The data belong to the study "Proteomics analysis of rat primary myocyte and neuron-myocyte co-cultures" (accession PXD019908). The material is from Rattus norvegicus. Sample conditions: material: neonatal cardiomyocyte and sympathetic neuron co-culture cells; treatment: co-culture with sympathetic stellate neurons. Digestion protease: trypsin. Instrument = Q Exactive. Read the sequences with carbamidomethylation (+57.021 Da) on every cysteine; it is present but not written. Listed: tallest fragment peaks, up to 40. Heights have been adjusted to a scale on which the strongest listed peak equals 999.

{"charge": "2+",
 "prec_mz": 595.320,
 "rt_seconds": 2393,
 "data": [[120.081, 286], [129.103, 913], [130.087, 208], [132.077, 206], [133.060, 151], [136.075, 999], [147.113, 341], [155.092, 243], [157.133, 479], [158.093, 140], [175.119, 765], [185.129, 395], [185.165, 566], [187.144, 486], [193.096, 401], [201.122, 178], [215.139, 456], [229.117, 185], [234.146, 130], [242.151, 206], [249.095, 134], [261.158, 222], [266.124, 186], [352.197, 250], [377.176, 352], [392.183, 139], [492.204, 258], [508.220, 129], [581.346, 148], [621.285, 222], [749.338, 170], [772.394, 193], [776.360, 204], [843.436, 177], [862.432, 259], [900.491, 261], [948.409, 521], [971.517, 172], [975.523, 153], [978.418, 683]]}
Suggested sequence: TLLLQGHHDR
Reliability: 90%
PTMs: none | Formula: C51H84N18O15 | Intensity explained: 23% | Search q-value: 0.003 | Protein match: WD repeat and FYVE domain-containing protein 1 (Wdfy1, A0A0G2K3L8) | Species: Rattus norvegicus | Measured neutral mass: 1188.625 Da | Order not fixed by the main ion series: T1-L2, G6-H8
Ion assignments: y1 at 175.119; a2 at 187.144; b2 at 215.139; b8 at 900.491; y7 at 862.432; y5 at 621.285; y6 at 749.338; y8 at 975.523; y1-NH3 at 158.093